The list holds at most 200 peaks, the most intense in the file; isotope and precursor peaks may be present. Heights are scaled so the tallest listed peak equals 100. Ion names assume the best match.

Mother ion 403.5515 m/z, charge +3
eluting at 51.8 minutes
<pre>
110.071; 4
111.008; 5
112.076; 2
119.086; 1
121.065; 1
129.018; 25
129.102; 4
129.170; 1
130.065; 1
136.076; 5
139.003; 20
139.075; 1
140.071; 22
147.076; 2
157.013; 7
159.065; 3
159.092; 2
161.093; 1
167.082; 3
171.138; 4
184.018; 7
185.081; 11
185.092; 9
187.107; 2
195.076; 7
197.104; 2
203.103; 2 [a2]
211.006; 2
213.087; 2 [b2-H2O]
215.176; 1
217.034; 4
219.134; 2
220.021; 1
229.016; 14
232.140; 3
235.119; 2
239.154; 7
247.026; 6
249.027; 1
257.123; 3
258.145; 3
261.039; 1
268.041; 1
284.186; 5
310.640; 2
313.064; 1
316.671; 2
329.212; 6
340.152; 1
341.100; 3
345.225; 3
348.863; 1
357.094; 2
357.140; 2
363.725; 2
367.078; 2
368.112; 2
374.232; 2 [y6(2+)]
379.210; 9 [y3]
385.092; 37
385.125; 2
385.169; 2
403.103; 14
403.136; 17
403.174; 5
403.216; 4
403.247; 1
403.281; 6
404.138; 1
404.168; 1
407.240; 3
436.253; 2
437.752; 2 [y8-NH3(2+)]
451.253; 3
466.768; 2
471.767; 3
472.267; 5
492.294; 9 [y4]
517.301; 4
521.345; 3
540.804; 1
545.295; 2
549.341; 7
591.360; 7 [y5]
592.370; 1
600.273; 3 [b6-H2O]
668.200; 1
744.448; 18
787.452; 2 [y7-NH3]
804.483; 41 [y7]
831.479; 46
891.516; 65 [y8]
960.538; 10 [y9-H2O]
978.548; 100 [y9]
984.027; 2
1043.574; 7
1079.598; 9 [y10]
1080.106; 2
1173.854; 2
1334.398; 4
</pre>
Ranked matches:
#1 ETSSGRVLGRF	high, 99%
Modifications: none
Theoretical neutral mass: 1207.6309 Da
Precursor error: +1.4 ppm
Intensity explained: 37%
Bonds covered: 8 of 10
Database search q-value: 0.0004
Neutral mass: 1207.633 Da

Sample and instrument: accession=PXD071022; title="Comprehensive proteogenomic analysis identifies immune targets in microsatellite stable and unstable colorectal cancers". Species of origin: Homo sapiens. Sample conditions: material: primary tumor tissue (colon); clinical group: colorectal adenocarcinoma; extract: HLA class I peptides (W6/32 immunoprecipitation). Digestion protocol: none (no protease). Mass spectrometer used: Orbitrap Ascend.